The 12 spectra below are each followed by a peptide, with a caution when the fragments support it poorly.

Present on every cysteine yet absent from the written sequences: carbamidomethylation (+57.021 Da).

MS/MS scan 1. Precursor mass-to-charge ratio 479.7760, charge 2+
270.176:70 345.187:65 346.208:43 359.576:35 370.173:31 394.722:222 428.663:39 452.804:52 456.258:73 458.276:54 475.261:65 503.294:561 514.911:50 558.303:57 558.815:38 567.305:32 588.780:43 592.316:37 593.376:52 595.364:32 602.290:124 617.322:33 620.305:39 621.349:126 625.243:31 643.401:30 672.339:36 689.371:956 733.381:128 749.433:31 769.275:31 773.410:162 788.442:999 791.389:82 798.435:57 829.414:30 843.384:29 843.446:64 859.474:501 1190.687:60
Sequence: VAVWK[Lactyl]QR (0.70)
Fragment ions:
| m/z | ion |
|---|---|
| 270.176 | b3 |
| 345.187 | y4++ |
| 394.722 | y5++ |
| 456.258 | b4 |
| 503.294 | y3 |
| 672.339 | y4-NH3 |
| 689.371 | y4 |
| 788.442 | y5 |
| 859.474 | y6 |

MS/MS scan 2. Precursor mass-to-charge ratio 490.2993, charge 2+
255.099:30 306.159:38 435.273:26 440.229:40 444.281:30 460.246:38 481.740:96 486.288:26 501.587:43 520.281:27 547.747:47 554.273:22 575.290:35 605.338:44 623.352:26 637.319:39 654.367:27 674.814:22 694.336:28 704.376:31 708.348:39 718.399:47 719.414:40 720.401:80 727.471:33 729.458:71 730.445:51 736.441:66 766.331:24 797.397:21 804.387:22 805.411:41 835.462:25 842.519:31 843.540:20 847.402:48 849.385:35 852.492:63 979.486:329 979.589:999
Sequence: HLK[hydroxyisobutyryl]ASLPK (0.40)
Fragment ions:
| m/z | ion |
|---|---|
| 444.281 | y4 |
| 605.338 | b5-H2O |
| 623.352 | b5 |
| 719.414 | b6-NH3 |
| 729.458 | y6 |
| 736.441 | b6 |
| 842.519 | y7 |
| 979.589 | precursor |

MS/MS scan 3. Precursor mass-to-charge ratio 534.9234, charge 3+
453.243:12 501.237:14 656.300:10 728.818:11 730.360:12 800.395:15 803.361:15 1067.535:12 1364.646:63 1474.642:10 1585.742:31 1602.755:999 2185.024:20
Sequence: THK[hydroxyisobutyryl]FEAFEHENK (0.40)
Fragment ions:
| m/z | ion |
|---|---|
| 453.243 | b3 |
| 501.237 | y11+++ |
| 656.300 | y5 |
| 728.818 | b11++ |
| 800.395 | b6 |
| 803.361 | y6 |
| 1364.646 | y10 |
| 1602.755 | precursor |

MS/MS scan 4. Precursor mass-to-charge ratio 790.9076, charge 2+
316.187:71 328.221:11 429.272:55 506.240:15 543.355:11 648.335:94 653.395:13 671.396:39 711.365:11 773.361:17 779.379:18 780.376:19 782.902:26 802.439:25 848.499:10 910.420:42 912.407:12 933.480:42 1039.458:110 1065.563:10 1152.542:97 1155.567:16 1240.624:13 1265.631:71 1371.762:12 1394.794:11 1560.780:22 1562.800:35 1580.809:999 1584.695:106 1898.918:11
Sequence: TK[hydroxyisobutyryl]IIEMMPEFQK (0.85)
Fragment ions:
| m/z | ion |
|---|---|
| 316.187 | b2 |
| 429.272 | b3 |
| 648.335 | y5 |
| 653.395 | b5-H2O |
| 671.396 | b5 |
| 779.379 | y6 |
| 802.439 | b6 |
| 910.420 | y7 |
| 933.480 | b7 |
| 1039.458 | y8 |
| 1152.542 | y9 |
| 1265.631 | y10 |
| 1580.809 | precursor |

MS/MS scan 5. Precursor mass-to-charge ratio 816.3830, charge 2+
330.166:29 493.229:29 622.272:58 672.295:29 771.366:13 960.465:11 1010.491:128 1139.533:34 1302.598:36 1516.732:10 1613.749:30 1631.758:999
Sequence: DK[hydroxyisobutyryl]YEPAAVSEHGDK (0.40)
Fragment ions:
| m/z | ion |
|---|---|
| 330.166 | b2 |
| 493.229 | b3 |
| 622.272 | b4 |
| 672.295 | y6 |
| 771.366 | y7 |
| 960.465 | b8 |
| 1010.491 | y10 |
| 1139.533 | y11 |
| 1302.598 | y12 |
| 1516.732 | y13 |
| 1631.758 | precursor |

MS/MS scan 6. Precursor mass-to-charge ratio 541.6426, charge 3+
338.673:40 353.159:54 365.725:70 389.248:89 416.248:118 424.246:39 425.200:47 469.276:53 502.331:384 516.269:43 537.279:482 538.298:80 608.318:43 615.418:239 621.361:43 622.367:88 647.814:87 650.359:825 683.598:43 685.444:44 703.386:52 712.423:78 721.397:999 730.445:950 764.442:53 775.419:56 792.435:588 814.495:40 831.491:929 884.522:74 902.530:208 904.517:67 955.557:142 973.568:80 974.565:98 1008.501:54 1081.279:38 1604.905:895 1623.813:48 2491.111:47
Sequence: HNTALLAATDLLK[hydroxyisobutyryl]R (0.90)
Fragment ions:
| m/z | ion |
|---|---|
| 353.159 | b3 |
| 365.725 | y5++ |
| 389.248 | y2 |
| 416.248 | y6++ |
| 502.331 | y3 |
| 537.279 | b5 |
| 615.418 | y4 |
| 622.367 | a6 |
| 650.359 | b6 |
| 703.386 | b7-H2O |
| 712.423 | y5-H2O |
| 721.397 | b7 |
| 730.445 | y5 |
| 764.442 | a8 |
| 775.419 | b8-NH3 |
| 792.435 | b8 |
| 831.491 | y6 |
| 884.522 | y7-H2O |
| 902.530 | y7 |
| 955.557 | y8-H2O |
| 973.568 | y8 |
| 974.565 | y8 isotope |
| 1008.501 | b10 |

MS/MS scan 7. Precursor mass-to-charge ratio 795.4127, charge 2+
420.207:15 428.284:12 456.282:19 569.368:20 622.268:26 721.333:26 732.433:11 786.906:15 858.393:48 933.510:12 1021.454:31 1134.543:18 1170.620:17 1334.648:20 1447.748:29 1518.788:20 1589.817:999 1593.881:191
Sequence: AALK[Lactyl]LYHVSDSEGK (0.75)
Fragment ions:
| m/z | ion |
|---|---|
| 420.207 | y4 |
| 428.284 | a4 |
| 456.282 | b4 |
| 569.368 | b5 |
| 622.268 | y6 |
| 721.333 | y7 |
| 732.433 | b6 |
| 786.906 | precursor-NH3++ |
| 858.393 | y8 |
| 1021.454 | y9 |
| 1134.543 | y10 |
| 1170.620 | b10 |
| 1334.648 | y11 |
| 1447.748 | y12 |
| 1518.788 | y13 |
| 1589.817 | precursor |

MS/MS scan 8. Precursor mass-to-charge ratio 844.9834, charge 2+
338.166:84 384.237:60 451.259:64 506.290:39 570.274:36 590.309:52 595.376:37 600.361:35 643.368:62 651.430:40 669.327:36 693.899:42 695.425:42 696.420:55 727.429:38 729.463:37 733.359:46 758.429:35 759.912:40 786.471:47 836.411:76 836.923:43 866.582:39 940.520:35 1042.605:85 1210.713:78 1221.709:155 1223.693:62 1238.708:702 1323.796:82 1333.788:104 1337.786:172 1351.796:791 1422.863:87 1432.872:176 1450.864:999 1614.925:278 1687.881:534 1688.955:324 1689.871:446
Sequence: LNRPLTLSEK[hydroxyisobutyryl]IVYG (0.40)
Fragment ions:
| m/z | ion |
|---|---|
| 338.166 | y3 |
| 384.237 | b3 |
| 451.259 | y4 |
| 695.425 | b6 |
| 1210.713 | a10 |
| 1238.708 | b10 |
| 1323.796 | a11 |
| 1333.788 | b11-H2O |
| 1351.796 | b11 |
| 1422.863 | a12 |
| 1432.872 | b12-H2O |
| 1450.864 | b12 |
| 1688.955 | precursor |

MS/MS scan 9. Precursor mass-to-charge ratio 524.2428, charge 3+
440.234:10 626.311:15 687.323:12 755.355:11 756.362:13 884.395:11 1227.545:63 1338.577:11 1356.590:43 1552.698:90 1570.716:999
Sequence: K[hydroxyisobutyryl]EDEVEEWQHR (0.40)
Fragment ions:
| m/z | ion |
|---|---|
| 440.234 | y3 |
| 626.311 | y4 |
| 687.323 | b5 |
| 755.355 | y5 |
| 884.395 | y6 |
| 1227.545 | y9 |
| 1338.577 | y10-H2O |
| 1356.590 | y10 |
| 1570.716 | precursor |

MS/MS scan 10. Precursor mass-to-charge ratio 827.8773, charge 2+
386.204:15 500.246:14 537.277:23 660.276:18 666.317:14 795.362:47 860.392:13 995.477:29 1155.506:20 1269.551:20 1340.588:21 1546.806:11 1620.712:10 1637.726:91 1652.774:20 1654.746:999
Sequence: K[Lactyl]NANCSIEESFQR (0.75)
Fragment ions:
| m/z | ion |
|---|---|
| 386.204 | b3 |
| 500.246 | b4 |
| 537.277 | y4 |
| 660.276 | b5 |
| 666.317 | y5 |
| 795.362 | y6 |
| 860.392 | b7 |
| 995.477 | y8 |
| 1155.506 | y9 |
| 1269.551 | y10 |
| 1340.588 | y11 |
| 1654.746 | precursor |

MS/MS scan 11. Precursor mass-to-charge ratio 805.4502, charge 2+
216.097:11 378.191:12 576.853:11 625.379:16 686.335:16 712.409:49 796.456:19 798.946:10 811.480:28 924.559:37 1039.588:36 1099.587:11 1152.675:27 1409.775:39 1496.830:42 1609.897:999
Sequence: LSQELDLVSHK[hydroxyisobutyryl]VR (0.85)
Fragment ions:
| m/z | ion |
|---|---|
| 625.379 | y4 |
| 686.335 | b6 |
| 712.409 | y5 |
| 811.480 | y6 |
| 924.559 | y7 |
| 1039.588 | y8 |
| 1152.675 | y9 |
| 1409.775 | y11 |
| 1609.897 | precursor |

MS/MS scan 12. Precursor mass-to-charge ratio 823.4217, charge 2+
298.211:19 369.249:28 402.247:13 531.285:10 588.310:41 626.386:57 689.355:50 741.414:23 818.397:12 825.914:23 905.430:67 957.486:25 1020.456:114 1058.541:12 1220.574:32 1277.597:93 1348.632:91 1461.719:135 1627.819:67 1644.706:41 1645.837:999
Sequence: ALLAGK[Lactyl]DSETGENIR (0.75)
Fragment ions:
| m/z | ion |
|---|---|
| 298.211 | b3 |
| 369.249 | b4 |
| 402.247 | y3 |
| 531.285 | y4 |
| 588.310 | y5 |
| 626.386 | b6 |
| 689.355 | y6 |
| 741.414 | b7 |
| 818.397 | y7 |
| 905.430 | y8 |
| 957.486 | b9 |
| 1020.456 | y9 |
| 1058.541 | b10 |
| 1220.574 | y10 |
| 1277.597 | y11 |
| 1348.632 | y12 |
| 1461.719 | y13 |
| 1645.837 | precursor |

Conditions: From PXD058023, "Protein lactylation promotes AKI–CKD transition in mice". The specimen is from Mus musculus. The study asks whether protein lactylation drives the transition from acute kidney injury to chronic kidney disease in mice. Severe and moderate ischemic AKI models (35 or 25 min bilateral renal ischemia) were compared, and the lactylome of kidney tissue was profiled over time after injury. Protease used: trypsin. The instrument used was timsTOF Pro. Fragment m/z values are singly charged equivalents where a charge could be assigned, and as recorded otherwise.